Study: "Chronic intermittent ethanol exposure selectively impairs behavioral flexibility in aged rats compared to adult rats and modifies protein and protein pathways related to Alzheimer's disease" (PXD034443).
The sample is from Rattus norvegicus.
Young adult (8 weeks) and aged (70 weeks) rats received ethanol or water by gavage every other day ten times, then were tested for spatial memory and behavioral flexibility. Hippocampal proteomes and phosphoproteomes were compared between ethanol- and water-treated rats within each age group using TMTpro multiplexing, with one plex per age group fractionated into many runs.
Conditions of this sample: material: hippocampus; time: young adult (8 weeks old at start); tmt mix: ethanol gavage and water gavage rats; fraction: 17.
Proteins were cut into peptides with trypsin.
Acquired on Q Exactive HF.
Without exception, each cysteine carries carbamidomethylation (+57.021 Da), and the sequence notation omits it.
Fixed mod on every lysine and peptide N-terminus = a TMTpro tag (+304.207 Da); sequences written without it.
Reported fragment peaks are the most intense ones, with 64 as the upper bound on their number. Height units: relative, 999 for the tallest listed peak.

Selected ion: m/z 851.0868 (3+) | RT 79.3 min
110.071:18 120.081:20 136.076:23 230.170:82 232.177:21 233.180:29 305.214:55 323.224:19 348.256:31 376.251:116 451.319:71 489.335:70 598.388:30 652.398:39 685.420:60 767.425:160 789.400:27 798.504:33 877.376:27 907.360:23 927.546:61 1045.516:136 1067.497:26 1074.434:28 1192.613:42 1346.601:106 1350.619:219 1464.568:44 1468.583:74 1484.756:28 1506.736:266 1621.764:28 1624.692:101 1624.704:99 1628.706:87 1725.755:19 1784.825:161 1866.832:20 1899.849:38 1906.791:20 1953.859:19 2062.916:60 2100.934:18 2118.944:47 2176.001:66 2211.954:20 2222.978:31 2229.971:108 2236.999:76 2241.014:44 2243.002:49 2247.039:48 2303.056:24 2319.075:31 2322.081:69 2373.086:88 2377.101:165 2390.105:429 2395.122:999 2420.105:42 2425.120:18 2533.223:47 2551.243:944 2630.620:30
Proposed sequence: not identified
Precursor neutral mass: 2550.239 Da